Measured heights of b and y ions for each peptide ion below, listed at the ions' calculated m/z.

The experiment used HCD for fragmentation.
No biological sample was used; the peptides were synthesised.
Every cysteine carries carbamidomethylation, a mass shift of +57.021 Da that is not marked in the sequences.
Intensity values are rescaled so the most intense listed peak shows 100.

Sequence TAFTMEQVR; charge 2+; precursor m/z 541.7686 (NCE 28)
173.092 77 b2
175.119 19 y1
274.187 12 y2
320.160 24 b3
331.668 5 y5++
382.192 3 y6++
402.246 15 y3
421.208 8 b4
455.726 38 y7++
491.245 3 y8++
531.289 38 y4
662.329 78 y5
763.377 100 y6
910.445 90 y7
981.482 5 y8

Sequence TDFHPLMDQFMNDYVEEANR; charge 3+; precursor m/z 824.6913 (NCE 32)
175.119 19 y1
217.082 7 b2
289.162 10 y2
360.199 29 y3
489.242 38 y4
501.209 32 b4
543.240 11 b9++
616.774 7 b10++
618.284 100 y5
711.346 15 b6
717.353 73 y6
842.387 15 b7
880.416 50 y7
957.413 30 b8
995.443 41 y8
1085.472 55 b9
1092.456 10 b18++
1109.486 60 y9
1232.541 33 b10
1240.526 23 y10
1387.595 6 y11

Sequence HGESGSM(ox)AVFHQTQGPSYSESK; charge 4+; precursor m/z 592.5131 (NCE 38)
147.113 93 y1
195.088 48 b2
234.145 100 y2
324.130 20 b3
351.629 18 b7++
387.148 18 b8++
399.187 38 y7++
450.219 77 y4
468.184 52 b5
555.216 75 b6
606.281 37 y11++
613.283 54 y5
642.775 30 b12++
700.315 95 y6
773.288 23 b8
797.368 55 y7
854.389 71 y8
872.357 16 b9
1019.425 24 b10

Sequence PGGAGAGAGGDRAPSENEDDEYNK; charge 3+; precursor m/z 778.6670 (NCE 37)
147.113 30 y1
155.081 46 b2
212.103 100 b3
261.156 68 y2
283.140 49 b4
340.162 25 b5
411.199 14 b6
424.219 31 y3
462.718 2 b12++
468.220 4 b7
498.236 4 b13++
539.257 6 b8
553.262 17 y4
590.279 2 b15++
654.800 5 b16++
668.289 13 y5
711.821 8 b17++
768.327 3 b11
776.343 5 b18++
783.316 8 y6
783.837 4 y13++
833.856 6 b19++
869.861 3 y15++
891.370 14 b20++
912.358 3 y7
924.428 4 b12
933.890 6 y17++
955.891 3 b21++
962.401 18 y18++
995.465 6 b13
997.920 5 y19++
1026.431 12 y20++
1090.460 3 y22++
1118.970 12 y23++
1155.444 3 y9
1242.476 4 y10
1308.593 3 b16
1339.528 5 y11

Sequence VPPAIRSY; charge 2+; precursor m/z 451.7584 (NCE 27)
182.081 1 y1
197.128 18 b2
269.113 1 y2
294.181 1 b3
353.698 15 y6++
365.218 1 b4
402.224 100 y7++
425.214 1 y3
538.298 2 y4
609.336 4 y5
706.388 97 y6
803.441 5 y7

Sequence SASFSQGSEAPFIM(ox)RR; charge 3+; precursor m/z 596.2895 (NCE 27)
159.076 19 b2
175.119 1 y1
246.108 10 b3
393.177 1 b4
418.234 1 y6++
453.753 5 y7++
480.209 1 b5
518.274 1 y8++
561.790 6 y9++
590.301 47 y10++
654.330 29 y11++
697.846 100 y12++
771.380 34 y13++
806.875 1 b15++
814.896 80 y14++
850.415 2 y15++

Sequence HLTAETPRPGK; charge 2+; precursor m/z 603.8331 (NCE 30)
147.113 1 y1
251.150 82 b2
301.187 3 y3
352.198 7 b3
423.235 3 b4
530.780 4 b10++
535.304 4 y10++
552.278 5 b5
554.341 7 y5
653.325 3 b6
655.389 8 y6
784.431 6 y7
855.468 16 y8
956.516 100 y9
1069.600 18 y10